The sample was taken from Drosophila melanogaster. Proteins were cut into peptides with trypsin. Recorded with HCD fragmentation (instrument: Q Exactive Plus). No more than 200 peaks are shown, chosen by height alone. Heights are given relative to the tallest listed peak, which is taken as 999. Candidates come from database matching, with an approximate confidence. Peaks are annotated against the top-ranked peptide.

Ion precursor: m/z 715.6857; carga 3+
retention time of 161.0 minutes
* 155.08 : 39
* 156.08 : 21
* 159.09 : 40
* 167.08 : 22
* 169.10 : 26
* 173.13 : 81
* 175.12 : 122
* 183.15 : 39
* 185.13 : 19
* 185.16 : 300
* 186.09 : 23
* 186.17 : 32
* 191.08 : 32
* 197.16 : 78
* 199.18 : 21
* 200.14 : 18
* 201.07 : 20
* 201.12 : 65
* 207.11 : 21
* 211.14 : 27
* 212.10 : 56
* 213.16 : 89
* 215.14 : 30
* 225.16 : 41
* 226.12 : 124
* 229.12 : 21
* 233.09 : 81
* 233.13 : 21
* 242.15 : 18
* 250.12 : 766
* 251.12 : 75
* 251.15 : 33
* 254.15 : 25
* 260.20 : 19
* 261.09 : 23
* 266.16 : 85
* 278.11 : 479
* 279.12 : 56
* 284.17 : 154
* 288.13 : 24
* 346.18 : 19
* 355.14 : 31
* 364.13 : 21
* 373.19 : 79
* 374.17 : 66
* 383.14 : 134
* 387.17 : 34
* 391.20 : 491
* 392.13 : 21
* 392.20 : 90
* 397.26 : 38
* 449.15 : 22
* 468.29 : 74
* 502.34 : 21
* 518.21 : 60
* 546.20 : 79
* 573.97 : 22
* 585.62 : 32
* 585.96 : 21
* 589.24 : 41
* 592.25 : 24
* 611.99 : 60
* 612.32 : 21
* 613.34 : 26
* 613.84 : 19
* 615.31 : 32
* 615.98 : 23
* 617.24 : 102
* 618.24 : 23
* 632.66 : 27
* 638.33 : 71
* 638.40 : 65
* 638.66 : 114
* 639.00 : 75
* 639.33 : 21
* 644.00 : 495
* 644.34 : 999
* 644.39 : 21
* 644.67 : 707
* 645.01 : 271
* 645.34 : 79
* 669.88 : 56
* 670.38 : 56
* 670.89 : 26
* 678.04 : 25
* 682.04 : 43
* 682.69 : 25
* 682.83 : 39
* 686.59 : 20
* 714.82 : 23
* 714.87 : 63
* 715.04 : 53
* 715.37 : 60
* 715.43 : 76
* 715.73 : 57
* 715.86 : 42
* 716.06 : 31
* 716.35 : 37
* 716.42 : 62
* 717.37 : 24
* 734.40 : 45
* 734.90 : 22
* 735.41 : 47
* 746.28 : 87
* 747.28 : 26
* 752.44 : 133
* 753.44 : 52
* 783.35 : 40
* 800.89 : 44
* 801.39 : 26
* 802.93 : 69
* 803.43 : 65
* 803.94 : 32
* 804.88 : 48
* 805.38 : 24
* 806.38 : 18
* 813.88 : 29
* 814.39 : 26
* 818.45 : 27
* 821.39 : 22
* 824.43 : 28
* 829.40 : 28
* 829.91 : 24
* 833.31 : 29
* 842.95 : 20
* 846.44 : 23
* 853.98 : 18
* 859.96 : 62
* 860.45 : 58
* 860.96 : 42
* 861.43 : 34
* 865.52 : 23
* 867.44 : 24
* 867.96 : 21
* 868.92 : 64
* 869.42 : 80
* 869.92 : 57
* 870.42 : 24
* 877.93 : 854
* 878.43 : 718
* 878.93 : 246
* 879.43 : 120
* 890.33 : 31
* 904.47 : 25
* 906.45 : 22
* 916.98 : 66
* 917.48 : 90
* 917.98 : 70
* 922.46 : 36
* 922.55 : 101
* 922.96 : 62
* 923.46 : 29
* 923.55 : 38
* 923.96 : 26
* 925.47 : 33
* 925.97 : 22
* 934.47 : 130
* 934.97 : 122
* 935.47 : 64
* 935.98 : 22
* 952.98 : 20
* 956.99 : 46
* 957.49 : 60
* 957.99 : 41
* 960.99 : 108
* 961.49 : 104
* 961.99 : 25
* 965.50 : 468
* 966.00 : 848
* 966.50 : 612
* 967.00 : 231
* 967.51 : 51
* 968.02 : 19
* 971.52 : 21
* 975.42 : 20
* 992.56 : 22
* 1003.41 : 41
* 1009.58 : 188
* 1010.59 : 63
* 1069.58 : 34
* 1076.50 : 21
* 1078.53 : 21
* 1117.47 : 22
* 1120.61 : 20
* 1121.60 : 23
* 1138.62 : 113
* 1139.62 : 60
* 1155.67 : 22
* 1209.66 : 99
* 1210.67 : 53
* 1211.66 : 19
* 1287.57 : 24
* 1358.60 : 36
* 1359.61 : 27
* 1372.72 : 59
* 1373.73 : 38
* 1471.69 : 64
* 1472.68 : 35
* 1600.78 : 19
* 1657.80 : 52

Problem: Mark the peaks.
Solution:
y16++ 877.93
a2 250.12
y16++ M+1 878.43
b3 391.20
b2 278.11
y16++ M+2 878.93
y10 1009.58
y2 284.17
PGC(nem) internal 383.14
y7 752.44
y17++ 934.47
y17++ M+1 934.97
y16++ M+3 879.43
y11 1138.62
PGC(nem)YA internal 617.24
y9 922.55
y12 1209.66
b3 M+1 392.20
PGC(nem)YAE internal 746.28
y2-H2O 266.16
y16-NH3++ 869.42
PGC(nem)Y internal 546.20
b3-H2O 373.19
a2 M+1 251.12
y4 468.29
b3-NH3 374.17
y6 638.40
y16-H2O++ 868.92
y17++ M+2 935.47
y10 M+1 1010.59
y11 M+1 1139.62
y13 1372.72
y16-NH3++ M+1 869.92
b2 M+1 279.12
y12 M+1 1210.67
y7 M+1 753.44
y15 1657.80
y7-NH3 735.41
y14++ 800.89
y9 M+1 923.55
y3 397.26
y13 M+1 1373.73
y17-H2O++ 925.47
y16+++ 585.62
y15++ 829.40
y14++ M+1 801.39
PGC(nem)YAE internal M+1 747.28
y15++ M+1 829.91
y16-NH3++ M+2 870.42
b2-NH3 261.09
y11-NH3 1121.60
y8 865.52
PGC(nem)YA internal M+1 618.24
y17++ M+3 935.98
y10-NH3 992.56
GC(nem)Y internal 449.15
y17-H2O++ M+1 925.97
y16+++ M+1 585.96
y11-H2O 1120.61
y12 M+2 1211.66
y14 1600.78
GLA internal 242.15

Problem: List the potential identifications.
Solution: NYIPGC(nem)YAESGINGLAIHK
Probability: 0.99